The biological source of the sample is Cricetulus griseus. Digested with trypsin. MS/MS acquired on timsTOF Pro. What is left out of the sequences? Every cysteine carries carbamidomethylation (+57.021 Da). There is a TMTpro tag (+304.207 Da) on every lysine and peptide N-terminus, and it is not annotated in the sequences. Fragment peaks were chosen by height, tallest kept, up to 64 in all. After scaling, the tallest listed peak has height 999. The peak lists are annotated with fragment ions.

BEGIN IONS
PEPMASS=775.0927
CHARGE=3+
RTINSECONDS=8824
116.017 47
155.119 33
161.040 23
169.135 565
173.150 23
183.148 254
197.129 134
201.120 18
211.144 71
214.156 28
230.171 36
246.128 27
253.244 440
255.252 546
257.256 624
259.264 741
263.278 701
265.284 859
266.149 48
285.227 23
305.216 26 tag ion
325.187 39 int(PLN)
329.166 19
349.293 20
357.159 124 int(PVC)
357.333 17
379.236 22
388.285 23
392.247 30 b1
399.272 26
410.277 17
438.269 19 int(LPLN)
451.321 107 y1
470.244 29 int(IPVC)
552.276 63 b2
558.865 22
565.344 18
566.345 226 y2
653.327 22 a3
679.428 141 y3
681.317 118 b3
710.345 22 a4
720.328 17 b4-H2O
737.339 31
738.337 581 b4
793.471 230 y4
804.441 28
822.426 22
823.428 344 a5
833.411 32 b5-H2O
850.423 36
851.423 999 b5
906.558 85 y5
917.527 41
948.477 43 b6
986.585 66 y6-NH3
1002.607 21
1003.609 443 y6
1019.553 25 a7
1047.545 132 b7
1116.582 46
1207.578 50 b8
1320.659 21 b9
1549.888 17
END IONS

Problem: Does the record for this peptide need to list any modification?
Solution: No modifications to list.

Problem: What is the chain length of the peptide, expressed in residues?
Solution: A total of 15 residues.

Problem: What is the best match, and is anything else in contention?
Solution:
  SCEGIPVCLPLNLDK [very high]

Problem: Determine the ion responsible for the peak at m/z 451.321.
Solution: Ion: y1. m/z: 451.321. Corresponds to the last residue (K), charge 1+.